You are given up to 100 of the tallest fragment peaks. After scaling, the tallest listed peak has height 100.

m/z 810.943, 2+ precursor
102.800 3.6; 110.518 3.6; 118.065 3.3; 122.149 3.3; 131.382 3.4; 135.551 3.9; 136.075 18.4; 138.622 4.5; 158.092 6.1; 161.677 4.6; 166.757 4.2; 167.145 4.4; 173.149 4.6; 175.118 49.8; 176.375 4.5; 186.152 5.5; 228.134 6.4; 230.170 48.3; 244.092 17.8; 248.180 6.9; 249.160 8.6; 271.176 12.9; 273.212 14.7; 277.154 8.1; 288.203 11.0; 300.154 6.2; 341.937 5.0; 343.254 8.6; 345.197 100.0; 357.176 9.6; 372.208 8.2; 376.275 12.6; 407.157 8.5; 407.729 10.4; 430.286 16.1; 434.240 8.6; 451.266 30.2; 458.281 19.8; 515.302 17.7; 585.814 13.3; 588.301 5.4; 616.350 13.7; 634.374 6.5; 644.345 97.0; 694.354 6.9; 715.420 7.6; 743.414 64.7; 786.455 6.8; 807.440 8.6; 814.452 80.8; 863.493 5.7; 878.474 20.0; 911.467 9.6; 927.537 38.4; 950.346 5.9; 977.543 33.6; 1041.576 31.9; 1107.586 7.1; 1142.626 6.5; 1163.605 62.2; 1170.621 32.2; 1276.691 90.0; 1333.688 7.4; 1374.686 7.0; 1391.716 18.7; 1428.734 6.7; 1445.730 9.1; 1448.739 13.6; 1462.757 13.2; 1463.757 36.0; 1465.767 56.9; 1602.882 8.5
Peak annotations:
- y1+ +R, 175.118
- y2+ +L, 288.203
- y3+ +Y, 451.266
- y5+ +NE, 694.354
- y6+ +L, 807.440
- y7+ +A, 878.474
- y8+ +V, 977.543
- y10+ +GE, 1163.605
- y11+ +L, 1276.691
- b1+ +[TMT6plex]-D, 345.197
- b2+ +L, 458.281
- b3+ +G, 515.302
- b4+ +E, 644.345
- b5+ +V, 743.414
- b6+ +A, 814.452
- b7+ +L, 927.537
- b8+ +N, 1041.576
- b9+ +E, 1170.621
- b10+ +Y, 1333.688
- y1-NH3+, 158.092
- y2-NH3+, 271.176
- y3-NH3+, 434.240
- a2+, 430.286
- a4+, 616.350
- a5+, 715.420
- a6+, 786.455
- a9+, 1142.626
- LN internal, 228.134
- NE internal, 244.092
- YL-CO internal, 249.160
- YL internal, 277.154
- LGE internal, 300.154
- LNE internal, 357.176
- NEY internal, 407.157
- imm Y, 136.075
- whole tag, 230.170
Best hit: [TMT6plex]-DLGEVALNEYLR
Confidence: 0.99
Calculated monoisotopic mass: 1619.8722 Da; Bond coverage: 11 of 11; Neutral mass: 1619.871 Da; Order not fixed by the main ion series: none

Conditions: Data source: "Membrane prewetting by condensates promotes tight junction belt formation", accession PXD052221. This one is from Canis lupus familiaris. Conditions of this sample: strain: MDCK-II. Digestion was done with trypsin. The data come from Orbitrap Fusion Lumos.